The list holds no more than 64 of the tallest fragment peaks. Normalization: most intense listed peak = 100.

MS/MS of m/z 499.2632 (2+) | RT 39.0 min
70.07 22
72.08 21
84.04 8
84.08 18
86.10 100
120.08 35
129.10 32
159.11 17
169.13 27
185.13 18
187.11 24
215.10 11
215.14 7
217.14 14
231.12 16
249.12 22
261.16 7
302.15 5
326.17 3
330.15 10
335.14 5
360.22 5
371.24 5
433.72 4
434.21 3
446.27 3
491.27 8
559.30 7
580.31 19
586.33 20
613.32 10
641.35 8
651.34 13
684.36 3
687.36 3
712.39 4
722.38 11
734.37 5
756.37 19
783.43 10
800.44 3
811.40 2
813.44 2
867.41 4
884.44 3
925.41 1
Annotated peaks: none
Matches: unknown
Precursor neutral mass: 996.512 Da

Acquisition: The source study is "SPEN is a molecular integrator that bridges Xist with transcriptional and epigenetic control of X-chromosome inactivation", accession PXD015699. The biological source of the sample is Mus musculus. Recorded for this sample: material: nuclear extract; extract: GFP-trap immunoprecipitate. enzyme=trypsin. Data were collected with HCD fragmentation on Q Exactive HF-X.